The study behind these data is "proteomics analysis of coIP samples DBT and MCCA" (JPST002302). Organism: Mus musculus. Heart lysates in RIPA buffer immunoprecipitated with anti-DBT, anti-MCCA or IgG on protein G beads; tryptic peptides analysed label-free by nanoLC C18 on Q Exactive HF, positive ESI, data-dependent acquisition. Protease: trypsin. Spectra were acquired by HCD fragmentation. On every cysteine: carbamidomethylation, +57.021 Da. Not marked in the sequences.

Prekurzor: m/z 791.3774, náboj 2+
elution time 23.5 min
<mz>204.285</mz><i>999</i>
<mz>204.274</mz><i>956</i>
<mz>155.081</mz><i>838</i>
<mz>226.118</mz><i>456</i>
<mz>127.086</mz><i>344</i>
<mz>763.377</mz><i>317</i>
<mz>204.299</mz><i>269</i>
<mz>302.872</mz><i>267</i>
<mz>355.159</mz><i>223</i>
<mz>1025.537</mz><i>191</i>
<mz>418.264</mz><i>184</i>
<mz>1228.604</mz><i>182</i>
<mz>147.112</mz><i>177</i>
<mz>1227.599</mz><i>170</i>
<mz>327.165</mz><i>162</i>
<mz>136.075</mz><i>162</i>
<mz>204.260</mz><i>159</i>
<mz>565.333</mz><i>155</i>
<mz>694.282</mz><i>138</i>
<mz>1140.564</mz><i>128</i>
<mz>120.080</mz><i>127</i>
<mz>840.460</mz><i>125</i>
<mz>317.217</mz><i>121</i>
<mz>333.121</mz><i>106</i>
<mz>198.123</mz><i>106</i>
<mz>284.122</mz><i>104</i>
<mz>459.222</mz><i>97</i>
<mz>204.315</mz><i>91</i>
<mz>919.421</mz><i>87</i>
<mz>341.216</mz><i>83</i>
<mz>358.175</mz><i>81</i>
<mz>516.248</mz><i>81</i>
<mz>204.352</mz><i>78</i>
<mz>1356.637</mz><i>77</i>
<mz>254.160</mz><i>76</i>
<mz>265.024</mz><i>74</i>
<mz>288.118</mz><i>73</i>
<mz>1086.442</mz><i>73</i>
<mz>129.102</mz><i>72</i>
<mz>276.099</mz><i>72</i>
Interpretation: [Delta:H(2)C(2)]-AGAESDGQFQFTGIK
Probability correct: 85%
Next best: -
Mods: an acetaldehyde adduct on the N-terminus
Calculated monoisotopic mass: 1580.7471 Da
Precursor mass error: -4.3 ppm
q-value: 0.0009
Protein match: ATP synthase F(0) complex subunit k, mitochondrial (Atp5mk, Q78IK2)
Measured neutral mass: 1580.740 Da
Marked peaks: 147.112 -> y1, 317.217 -> y3, 418.264 -> y4, 565.333 -> y5, 840.460 -> y7, 1025.537 -> y9, 1140.564 -> y10, 1227.599 -> y11, 1356.637 -> y12, 155.081 -> b2, 226.118 -> b3, 355.159 -> b4, 129.102 -> y1-H2O, 127.086 -> a2, 198.123 -> a3, 327.165 -> a4, 288.118 -> int AES, 120.080 -> immonium F, 1228.604 -> y11 13C